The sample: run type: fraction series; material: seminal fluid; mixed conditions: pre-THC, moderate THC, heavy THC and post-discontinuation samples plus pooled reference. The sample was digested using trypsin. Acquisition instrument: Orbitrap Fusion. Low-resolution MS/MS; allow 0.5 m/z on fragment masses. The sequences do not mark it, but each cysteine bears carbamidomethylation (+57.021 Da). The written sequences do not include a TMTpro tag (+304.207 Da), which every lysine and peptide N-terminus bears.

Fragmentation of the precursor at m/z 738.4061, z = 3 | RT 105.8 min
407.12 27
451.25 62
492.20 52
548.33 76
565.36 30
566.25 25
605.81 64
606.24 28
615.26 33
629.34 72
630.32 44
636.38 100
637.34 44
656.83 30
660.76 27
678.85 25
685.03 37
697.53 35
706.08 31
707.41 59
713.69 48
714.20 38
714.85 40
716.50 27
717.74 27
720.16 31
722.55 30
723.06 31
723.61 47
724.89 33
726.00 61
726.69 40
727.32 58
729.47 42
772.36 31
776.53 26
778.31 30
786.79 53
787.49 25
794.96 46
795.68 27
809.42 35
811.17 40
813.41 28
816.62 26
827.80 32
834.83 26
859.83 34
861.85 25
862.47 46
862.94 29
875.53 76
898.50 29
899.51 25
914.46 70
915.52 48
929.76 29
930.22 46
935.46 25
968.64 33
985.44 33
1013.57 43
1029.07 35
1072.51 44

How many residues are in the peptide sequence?
Residues: 17.

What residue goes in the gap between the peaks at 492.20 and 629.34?
Here the gap is 137.14, a match for histidine (H) with its residue mass of 137.06.

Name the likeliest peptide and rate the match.
LFAVYDQSATALHFLGR (confidence 0.99)

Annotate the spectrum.
y4 at 492.20 | y5 at 629.34 | y7 at 813.41 | y7^2 at 407.12 | y8 at 914.46 | y9 at 985.44 | y10 at 1072.51 | b2 at 565.36 | b3 at 636.38 | b6 at 1013.57 | b8^2 at 615.26 | b13^2 at 861.85 | b14^2 at 935.46 | b5 or y16^2 at 898.50 | b3 M+1 at 637.34 | y8 M+1 at 915.52

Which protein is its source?
Angiotensinogen (AGT, G7MFR4), residues 461 to 477.

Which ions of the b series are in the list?
b2, b3, b6, b8, b13 and b14.

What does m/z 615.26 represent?
m/z 615.26: b8^2, the first 8 residues (LFAVYDQS), charge 2+.

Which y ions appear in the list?
y4, y5, y7, y8, y9 and y10.